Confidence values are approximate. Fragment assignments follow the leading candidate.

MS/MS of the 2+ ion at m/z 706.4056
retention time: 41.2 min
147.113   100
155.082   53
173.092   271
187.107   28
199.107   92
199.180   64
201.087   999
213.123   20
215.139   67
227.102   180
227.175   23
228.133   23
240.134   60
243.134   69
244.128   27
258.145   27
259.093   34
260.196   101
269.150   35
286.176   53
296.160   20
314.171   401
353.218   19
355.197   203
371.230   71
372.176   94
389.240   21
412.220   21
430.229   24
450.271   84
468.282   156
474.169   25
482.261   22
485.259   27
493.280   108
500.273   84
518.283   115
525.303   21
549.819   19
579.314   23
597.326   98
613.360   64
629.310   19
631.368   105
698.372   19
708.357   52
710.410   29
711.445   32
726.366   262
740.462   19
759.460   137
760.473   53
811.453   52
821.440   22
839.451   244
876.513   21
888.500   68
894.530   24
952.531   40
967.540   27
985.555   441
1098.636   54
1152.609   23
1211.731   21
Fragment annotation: y_1 = 147.11; a_2 = 173.09; PE-CO internal = 199.11; LL-CO internal = 199.18; b_2 = 201.09; EL-CO internal = 215.14; PE internal = 227.10; LL internal = 227.18; EK-H2O internal = 240.13; EL internal = 243.13; EK internal = 258.15; EE internal = 259.09; y_2 = 260.20; a_3 = 286.18; b_3-H2O = 296.16; b_3 = 314.17; PEK internal = 355.20; y_3-H2O = 371.23; IEE internal = 372.18; y_3 = 389.24; LPEK internal = 468.28; IEEI internal = 485.26; y_8++ = 493.28; y_4-H2O = 500.27; y_4 = 518.28; y_9++ = 549.82; PEKIE internal = 597.33; y_5-H2O = 613.36; y_5 = 631.37; PEKIEE internal = 726.37; y_6 = 759.46; b_8-H2O = 876.51; y_7 = 888.50; b_8 = 894.53; y_8-H2O = 967.54; y_8 = 985.56; y_9 = 1098.64; b_10 = 1152.61; y_10 = 1211.73
Best candidate: AELLPEKIEEIK
Chance of being right: 0.99
PTMs: none
Molecular formula: C64H110N14O21
Theoretical neutral mass: 1410.7970 Da
Precursor mass error: -0.2 ppm
Bond coverage: 10 of 11
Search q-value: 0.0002
Measured neutral mass: 1410.797 Da
Termini: one end was not made by the enzyme
Residues the ladder does not order: A1-E2

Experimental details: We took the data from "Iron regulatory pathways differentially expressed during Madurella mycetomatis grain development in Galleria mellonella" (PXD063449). This sample is of Madurella mycetomatis origin. Sample details: strain: MM55; material: mycelia; treatment: iron limitation; time: 7 days; medium: iron-deplete yeast nitrogen base with glucose and glutamine, pH 6.5; extract: SDS lysate, FASP tryptic digest. Digest: trypsin. For these measurements the instrument was Q Exactive and fragmentation was done by HCD.